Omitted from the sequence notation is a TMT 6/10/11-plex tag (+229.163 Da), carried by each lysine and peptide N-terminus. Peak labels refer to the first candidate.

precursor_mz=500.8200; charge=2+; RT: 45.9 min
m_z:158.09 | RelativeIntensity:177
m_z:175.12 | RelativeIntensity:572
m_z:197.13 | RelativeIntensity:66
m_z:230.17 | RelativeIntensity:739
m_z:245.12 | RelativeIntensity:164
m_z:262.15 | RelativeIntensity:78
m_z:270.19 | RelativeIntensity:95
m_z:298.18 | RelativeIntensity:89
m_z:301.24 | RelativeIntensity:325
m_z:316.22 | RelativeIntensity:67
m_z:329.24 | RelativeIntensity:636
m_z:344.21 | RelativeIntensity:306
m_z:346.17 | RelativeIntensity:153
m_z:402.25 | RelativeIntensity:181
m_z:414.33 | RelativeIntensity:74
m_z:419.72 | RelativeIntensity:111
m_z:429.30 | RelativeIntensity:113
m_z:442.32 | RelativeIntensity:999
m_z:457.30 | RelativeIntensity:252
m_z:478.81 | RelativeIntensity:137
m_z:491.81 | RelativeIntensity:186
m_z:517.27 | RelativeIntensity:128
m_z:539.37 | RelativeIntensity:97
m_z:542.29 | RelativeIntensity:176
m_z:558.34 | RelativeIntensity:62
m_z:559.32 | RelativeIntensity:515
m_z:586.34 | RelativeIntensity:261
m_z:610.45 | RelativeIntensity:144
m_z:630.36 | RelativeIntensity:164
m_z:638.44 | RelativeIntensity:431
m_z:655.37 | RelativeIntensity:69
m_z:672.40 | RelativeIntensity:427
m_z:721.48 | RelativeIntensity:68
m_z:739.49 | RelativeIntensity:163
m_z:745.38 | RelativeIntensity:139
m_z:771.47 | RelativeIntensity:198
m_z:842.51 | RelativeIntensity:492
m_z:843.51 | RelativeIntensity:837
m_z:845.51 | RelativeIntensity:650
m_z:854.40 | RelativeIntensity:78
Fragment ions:
- 175.12: y1 +R
- 262.15: y2 +S
- 559.32: y5 +PVT
- 672.40: y6 +L
- 329.24: b1 +V
- 442.32: b2 +L
- 539.37: b3 +P
- 638.44: b4 +V
- 739.49: b5 +T
- 158.09: y1-NH3
- 245.12: y2-NH3
- 346.17: y3-NH3
- 542.29: y5-NH3
- 655.37: y6-NH3
- 721.48: b5-H2O
- 301.24: a1
- 414.33: a2
- 610.45: a4
- 491.81: p-H2O^2+
- 197.13: internal-PV
- 298.18: internal-PVT
- 230.17: whole tag
Matches:
1. VLPVTSR (confidence 0.99)
Modified residues: only the fixed ones; Chemical formula: C42[13C]4H82N11[15N]O12; Calculated mass: 999.6280 Da; Mass error: -2.5 ppm; Taxon: Drosophila melanogaster; Order not shown by the fragments: none

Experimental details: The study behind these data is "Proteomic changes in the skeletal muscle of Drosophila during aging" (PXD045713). The sample was sourced from Drosophila melanogaster. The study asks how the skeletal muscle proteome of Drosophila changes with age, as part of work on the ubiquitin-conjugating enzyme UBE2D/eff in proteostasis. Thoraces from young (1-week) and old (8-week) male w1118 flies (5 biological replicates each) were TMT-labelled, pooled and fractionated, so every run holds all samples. Recorded for this sample: run type: fraction series; strain: w1118; material: thorax (skeletal muscle), male; mixed conditions: age 1 week and 8 weeks; fraction: 3. The digest was prepared with trypsin. Instrument = Orbitrap Fusion; fragmentation = HCD.